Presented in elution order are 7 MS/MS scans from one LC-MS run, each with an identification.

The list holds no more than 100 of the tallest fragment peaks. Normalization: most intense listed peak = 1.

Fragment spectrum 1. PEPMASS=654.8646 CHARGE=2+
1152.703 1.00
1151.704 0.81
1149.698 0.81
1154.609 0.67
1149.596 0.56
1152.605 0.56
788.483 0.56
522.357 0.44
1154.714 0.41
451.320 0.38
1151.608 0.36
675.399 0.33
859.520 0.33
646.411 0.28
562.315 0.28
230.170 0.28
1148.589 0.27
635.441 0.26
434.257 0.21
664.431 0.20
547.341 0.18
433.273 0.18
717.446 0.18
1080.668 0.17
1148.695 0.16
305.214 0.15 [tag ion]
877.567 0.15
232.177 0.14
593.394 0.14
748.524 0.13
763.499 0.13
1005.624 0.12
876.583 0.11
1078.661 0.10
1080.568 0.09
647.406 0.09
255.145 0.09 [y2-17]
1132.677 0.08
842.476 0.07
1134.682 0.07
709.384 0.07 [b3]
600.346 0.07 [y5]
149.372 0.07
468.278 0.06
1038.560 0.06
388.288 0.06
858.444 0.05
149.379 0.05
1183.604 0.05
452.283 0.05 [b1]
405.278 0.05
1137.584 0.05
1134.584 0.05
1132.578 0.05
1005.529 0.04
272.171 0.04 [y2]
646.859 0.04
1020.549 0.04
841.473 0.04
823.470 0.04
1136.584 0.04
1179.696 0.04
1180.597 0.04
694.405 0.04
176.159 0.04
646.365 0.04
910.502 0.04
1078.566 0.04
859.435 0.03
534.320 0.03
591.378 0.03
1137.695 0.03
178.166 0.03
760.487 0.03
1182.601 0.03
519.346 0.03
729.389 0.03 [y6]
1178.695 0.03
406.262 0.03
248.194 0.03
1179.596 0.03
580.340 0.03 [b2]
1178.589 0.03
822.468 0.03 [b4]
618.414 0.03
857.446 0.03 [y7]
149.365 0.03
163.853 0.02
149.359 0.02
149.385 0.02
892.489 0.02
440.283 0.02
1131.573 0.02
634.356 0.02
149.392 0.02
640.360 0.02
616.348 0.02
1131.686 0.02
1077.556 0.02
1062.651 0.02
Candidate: [TMTpro]-FQELSQPR
Confidence in the match: 0.90
PTMs: a TMTpro tag on the N-terminus
Matched intensity: 4%
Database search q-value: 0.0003
Source protein: C-Jun-amino-terminal kinase-interacting protein 4 (SPAG9, O60271)

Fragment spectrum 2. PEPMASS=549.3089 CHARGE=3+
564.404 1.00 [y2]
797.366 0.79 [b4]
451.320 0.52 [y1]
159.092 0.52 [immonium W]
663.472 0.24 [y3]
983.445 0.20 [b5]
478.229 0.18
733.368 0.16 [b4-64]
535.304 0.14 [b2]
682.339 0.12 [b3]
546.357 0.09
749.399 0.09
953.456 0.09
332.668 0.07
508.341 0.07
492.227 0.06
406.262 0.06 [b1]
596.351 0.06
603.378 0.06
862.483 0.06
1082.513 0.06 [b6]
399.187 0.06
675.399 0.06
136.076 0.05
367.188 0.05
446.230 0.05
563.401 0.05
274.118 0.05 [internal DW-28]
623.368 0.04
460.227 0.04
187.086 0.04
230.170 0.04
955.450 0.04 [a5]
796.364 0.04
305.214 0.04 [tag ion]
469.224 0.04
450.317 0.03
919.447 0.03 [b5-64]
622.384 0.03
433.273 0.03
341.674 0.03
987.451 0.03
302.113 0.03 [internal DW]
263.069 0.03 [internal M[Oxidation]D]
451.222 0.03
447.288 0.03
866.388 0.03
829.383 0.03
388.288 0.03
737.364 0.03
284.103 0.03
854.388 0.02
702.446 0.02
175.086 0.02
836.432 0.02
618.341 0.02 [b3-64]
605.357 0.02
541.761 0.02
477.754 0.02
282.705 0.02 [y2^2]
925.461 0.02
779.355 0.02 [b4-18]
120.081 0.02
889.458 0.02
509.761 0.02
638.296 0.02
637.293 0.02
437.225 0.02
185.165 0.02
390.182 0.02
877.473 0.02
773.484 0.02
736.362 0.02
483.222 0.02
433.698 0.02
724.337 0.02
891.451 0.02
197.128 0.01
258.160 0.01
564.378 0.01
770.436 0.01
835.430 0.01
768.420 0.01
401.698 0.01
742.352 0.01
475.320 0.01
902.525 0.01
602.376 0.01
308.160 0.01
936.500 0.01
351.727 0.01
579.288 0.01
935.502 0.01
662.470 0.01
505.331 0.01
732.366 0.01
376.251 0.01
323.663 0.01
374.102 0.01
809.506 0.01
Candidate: [TMTpro]-TEM[Oxidation]DWVLK[TMTpro]
Confidence in the match: 0.99
PTMs: a TMTpro tag on the N-terminus, oxidation on M3 and a TMTpro tag on K8
Matched intensity: 62%
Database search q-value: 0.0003
Source protein: Heterogeneous nuclear ribonucleoprotein F (HNRNPF, P52597)

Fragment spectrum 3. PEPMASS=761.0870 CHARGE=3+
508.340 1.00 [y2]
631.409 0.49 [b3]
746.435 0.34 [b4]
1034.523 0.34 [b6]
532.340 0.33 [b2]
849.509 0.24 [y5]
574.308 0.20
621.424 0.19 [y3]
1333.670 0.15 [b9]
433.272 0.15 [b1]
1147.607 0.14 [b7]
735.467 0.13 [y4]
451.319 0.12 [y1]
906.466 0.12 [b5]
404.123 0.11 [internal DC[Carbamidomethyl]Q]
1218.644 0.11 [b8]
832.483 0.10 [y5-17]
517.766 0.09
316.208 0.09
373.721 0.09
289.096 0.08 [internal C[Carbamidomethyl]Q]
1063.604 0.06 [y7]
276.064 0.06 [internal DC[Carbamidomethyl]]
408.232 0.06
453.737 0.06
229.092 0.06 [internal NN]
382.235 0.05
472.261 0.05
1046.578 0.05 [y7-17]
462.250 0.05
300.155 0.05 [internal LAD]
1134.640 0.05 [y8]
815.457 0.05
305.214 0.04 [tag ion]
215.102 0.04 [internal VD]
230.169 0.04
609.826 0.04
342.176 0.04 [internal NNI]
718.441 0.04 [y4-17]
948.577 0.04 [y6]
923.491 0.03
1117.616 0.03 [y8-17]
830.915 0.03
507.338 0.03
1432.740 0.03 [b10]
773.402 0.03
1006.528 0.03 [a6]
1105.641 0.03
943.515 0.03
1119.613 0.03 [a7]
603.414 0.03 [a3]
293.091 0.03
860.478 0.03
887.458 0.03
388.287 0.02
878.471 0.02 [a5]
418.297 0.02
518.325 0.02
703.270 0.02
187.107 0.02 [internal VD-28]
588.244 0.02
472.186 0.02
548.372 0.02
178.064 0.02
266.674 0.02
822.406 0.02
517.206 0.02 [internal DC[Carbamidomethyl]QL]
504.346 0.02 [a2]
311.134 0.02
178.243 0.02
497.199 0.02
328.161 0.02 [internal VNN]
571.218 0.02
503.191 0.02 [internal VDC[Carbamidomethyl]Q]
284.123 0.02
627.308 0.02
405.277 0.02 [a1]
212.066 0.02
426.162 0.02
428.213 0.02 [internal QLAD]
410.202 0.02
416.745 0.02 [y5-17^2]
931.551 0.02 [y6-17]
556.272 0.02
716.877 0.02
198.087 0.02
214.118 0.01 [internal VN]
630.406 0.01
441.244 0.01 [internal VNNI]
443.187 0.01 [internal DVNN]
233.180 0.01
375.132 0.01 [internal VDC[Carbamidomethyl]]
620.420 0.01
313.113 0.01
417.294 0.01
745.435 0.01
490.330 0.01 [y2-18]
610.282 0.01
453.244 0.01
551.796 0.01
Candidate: [TMTpro]-QVVDC[Carbamidomethyl]QLADVNNIGK[TMTpro]
Confidence in the match: 0.99
PTMs: a TMTpro tag on the N-terminus, carbamidomethylation on C5 and a TMTpro tag on K15
Matched intensity: 75%
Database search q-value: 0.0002
Source protein: Cytosol aminopeptidase (LAP3, P28838)

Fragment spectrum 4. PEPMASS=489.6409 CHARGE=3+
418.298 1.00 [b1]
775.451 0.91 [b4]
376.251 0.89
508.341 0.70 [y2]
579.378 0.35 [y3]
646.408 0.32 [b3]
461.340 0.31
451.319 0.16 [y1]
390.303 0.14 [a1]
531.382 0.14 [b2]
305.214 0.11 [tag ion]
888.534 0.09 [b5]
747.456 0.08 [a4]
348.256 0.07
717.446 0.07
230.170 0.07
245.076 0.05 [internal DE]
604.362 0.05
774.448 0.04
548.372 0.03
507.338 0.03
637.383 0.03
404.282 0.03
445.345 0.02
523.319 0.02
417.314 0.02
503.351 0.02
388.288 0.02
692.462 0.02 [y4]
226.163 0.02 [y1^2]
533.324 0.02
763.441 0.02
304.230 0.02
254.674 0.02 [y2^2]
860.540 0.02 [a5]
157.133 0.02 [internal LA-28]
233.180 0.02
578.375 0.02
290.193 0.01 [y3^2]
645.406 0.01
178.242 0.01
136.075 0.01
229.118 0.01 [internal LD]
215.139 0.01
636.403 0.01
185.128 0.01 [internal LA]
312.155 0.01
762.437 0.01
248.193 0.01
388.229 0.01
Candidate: [TMTpro]-LLDELAGK[TMTpro]
Confidence in the match: 0.99
PTMs: a TMTpro tag on the N-terminus and a TMTpro tag on K8
Matched intensity: 68%
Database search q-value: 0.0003
Source protein: Laminin subunit beta-1 (LAMB1, P07942)

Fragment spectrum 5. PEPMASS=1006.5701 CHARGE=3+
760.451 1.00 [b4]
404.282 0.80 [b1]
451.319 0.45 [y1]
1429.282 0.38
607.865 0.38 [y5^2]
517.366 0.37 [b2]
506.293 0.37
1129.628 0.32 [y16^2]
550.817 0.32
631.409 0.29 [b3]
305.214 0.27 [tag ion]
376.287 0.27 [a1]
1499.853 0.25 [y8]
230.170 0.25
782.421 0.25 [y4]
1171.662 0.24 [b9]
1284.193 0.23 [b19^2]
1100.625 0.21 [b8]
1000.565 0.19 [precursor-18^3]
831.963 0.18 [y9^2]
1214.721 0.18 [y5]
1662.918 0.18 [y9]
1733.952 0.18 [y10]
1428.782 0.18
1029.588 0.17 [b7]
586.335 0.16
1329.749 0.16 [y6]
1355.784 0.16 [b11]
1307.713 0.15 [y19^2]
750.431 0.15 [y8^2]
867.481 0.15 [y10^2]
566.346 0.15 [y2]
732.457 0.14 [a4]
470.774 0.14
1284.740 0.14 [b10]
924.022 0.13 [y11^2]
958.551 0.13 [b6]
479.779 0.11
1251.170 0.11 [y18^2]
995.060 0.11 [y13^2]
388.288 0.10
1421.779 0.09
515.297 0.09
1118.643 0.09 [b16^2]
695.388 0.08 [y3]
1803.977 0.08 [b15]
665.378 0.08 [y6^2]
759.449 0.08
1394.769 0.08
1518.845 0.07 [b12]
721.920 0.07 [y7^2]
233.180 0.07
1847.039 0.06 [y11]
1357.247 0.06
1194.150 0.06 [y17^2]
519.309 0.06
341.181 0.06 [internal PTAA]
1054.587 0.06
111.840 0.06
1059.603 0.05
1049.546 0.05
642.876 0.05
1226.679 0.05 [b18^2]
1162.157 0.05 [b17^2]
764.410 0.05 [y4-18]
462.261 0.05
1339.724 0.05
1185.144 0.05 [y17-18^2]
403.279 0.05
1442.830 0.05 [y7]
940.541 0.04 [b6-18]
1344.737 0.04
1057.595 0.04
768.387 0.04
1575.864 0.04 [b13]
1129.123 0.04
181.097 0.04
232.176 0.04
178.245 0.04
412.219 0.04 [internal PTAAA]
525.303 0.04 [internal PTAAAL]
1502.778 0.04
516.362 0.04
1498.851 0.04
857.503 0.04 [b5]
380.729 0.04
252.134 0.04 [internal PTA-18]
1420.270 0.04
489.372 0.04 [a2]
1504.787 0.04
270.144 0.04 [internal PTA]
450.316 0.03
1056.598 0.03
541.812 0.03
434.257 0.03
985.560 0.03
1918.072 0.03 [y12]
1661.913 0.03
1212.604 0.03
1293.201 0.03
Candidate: [TMTpro]-VINEPTAAALAYGLDK[TMTpro]SEDK[TMTpro]
Confidence in the match: 0.99
PTMs: a TMTpro tag on the N-terminus, a TMTpro tag on K16 and a TMTpro tag on K20
Matched intensity: 71%
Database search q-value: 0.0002
Source protein: Stress-70 protein, mitochondrial (HSPA9, P38646)

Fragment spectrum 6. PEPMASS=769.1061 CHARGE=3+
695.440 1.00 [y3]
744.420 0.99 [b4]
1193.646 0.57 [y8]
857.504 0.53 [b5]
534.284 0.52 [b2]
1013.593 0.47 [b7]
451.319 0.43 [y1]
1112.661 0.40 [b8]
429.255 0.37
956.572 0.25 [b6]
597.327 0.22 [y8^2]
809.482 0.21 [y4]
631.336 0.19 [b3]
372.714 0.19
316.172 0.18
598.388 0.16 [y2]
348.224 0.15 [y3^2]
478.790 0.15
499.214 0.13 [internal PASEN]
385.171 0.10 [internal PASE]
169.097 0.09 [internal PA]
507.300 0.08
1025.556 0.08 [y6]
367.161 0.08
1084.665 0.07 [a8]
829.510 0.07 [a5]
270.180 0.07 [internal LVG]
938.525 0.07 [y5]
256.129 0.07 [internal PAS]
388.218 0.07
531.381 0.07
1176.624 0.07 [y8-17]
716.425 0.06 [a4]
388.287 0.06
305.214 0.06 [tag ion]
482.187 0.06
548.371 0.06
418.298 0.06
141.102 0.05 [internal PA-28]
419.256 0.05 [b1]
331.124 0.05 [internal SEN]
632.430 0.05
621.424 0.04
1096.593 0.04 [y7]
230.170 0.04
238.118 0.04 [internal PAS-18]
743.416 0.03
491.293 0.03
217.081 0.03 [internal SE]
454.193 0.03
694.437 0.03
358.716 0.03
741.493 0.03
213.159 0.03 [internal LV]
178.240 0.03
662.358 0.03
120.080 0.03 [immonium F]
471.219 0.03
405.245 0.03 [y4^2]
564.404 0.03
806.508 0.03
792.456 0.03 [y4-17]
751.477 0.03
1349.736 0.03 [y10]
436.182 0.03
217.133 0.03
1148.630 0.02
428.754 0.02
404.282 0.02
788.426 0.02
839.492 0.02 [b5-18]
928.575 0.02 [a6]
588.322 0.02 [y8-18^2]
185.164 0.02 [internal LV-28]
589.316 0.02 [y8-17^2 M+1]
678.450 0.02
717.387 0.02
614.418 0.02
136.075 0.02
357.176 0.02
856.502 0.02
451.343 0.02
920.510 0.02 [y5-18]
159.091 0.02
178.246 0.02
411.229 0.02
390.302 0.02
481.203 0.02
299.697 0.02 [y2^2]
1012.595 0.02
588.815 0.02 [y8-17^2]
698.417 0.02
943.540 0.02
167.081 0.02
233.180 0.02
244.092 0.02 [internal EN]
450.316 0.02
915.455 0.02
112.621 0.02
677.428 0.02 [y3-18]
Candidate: [TMTpro]-NDPLLVGVPASENPFK[TMTpro]
Confidence in the match: 0.99
PTMs: a TMTpro tag on the N-terminus and a TMTpro tag on K16
Matched intensity: 76%
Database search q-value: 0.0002
Source protein: Guanine nucleotide-binding protein G(I)/G(S)/G(O) subunit gamma-7 (GNG7, O60262)

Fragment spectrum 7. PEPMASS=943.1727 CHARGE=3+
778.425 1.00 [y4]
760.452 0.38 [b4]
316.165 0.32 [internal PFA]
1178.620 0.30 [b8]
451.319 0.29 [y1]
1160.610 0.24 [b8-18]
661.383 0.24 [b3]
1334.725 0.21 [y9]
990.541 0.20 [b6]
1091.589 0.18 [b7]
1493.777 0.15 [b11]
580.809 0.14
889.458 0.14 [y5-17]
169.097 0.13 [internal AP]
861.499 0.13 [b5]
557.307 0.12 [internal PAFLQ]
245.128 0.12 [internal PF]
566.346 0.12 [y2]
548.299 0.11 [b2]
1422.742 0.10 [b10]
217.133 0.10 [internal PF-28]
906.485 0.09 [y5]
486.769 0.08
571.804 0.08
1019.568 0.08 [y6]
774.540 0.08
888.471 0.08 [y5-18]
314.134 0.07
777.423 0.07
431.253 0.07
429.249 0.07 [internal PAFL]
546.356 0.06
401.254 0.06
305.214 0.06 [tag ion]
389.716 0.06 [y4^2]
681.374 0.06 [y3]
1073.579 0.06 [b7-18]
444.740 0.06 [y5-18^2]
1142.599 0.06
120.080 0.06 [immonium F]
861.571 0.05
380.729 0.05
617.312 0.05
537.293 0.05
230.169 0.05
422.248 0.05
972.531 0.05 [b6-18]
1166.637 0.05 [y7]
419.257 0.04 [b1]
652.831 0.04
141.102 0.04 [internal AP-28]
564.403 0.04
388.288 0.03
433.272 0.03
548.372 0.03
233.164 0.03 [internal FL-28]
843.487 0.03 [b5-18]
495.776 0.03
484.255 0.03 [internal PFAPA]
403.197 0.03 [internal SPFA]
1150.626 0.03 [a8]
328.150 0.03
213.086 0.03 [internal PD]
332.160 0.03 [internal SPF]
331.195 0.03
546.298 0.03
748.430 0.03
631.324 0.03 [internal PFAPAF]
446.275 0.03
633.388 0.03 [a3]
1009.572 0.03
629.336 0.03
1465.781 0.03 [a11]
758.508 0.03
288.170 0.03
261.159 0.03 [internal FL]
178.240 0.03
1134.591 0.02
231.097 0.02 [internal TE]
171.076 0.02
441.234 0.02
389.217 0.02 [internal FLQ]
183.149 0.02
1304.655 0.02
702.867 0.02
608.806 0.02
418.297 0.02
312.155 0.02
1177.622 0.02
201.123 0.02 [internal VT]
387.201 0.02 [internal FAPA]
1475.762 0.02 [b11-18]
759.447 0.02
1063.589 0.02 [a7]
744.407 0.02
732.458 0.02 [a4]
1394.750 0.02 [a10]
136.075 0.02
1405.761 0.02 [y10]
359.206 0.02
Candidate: [TMTpro]-NEIVTETSPFAPAFLQPDDK[TMTpro]
Confidence in the match: 0.99
PTMs: a TMTpro tag on the N-terminus and a TMTpro tag on K20
Matched intensity: 76%
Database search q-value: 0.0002
Source protein: Microtubule-associated protein 2 (MAP2, P11137)

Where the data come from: The sample comes from Homo sapiens. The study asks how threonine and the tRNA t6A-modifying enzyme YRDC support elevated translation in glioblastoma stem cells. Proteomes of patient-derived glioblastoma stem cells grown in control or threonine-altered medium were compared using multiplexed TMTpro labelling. Experimental condition: strain: GSC456; material: glioblastoma stem cells; health: glioblastoma; fraction: 04. Digestion of the proteins employed trypsin. For these measurements the instrument was Orbitrap Fusion Lumos and fragmentation was done by HCD.